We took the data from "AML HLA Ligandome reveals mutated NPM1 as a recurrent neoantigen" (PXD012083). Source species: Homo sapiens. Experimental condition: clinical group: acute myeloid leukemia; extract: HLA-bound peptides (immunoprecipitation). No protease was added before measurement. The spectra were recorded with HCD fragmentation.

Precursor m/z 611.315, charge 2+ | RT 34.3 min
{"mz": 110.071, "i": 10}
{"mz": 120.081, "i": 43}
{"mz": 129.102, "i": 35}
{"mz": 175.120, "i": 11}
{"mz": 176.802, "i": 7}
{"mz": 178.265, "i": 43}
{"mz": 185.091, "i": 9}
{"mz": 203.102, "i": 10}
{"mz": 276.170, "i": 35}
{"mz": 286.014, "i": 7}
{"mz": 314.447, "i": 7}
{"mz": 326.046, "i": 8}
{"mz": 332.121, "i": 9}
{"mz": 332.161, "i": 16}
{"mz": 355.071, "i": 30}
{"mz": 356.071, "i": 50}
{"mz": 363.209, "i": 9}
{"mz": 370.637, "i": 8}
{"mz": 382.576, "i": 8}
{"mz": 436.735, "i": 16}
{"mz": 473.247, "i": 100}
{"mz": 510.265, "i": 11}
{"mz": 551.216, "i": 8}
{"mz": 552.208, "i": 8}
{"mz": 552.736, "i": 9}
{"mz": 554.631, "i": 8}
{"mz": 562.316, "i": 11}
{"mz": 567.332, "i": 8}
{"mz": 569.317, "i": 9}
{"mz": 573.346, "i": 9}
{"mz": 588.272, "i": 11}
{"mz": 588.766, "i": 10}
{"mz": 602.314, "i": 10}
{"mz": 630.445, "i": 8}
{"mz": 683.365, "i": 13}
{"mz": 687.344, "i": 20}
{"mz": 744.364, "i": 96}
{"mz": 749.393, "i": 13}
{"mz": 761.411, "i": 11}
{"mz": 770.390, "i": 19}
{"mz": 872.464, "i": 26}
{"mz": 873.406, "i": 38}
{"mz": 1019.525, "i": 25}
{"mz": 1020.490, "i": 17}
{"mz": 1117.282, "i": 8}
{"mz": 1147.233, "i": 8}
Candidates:
* TTFKGVDPNSR (prob. 0.99)
Modified residues: none
Chemical formula: C52H84N16O18
Bonds covered: 7 of 10
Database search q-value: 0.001
Protein match: Jupiter microtubule associated homolog 1 (JPT1, Q9UK76)
Species: Homo sapiens
Order not fixed by the main ion series: P8-S10
Fragment assignments: 473.247 = y4; 744.364 = y7; 120.081 = immonium F; 276.170 = int(FK); 872.464 = y8; 1019.525 = y9; 687.344 = y6; 332.161 = b3-H2O; 436.735 = y8^2; 749.393 = b7; 588.272 = y5; 510.265 = y9^2; 175.120 = y1; 602.314 = p-H2O^2; 203.102 = b2; 185.091 = b2-H2O